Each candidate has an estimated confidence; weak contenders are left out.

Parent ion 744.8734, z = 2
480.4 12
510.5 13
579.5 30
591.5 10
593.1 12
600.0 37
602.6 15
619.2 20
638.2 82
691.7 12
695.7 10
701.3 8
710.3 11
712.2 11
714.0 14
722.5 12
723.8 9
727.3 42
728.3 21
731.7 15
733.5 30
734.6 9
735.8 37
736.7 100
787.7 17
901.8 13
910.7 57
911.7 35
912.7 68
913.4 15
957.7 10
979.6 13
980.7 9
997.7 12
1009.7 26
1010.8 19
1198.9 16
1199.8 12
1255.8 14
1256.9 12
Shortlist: {"VDAGHVGVEDYISK": "99%"}
Molecular formula: C65H101N17O23
Precursor mass error: +4.4 ppm
Bonds covered: 7 of 13
Fragment annotation: 480.4 is b5 | 510.5 is y4 | 579.5 is b6 | 602.6 is y11++ | 638.2 is y12++ | 695.7 is y13++ | 735.8 is p-H2O++ | 910.7 is y8 | 911.7 is y8 iso1 | 979.6 is b10 | 980.7 is b10 iso1 | 1009.7 is y9 | 1010.8 is y9 iso1 | 1255.8 is b12 | 1256.9 is b12 iso1

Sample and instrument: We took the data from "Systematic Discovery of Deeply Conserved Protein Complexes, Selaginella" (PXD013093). Source species: Selaginella moellendorffii. Experimental condition: run type: fraction series; material: green tissue; extract: native protein extract, size exclusion chromatography; fraction: SEC fraction 26. Proteins were proteolysed with trypsin. MS instrument: Orbitrap Fusion Lumos. The fragment scans are low resolution (about ±0.5 m/z).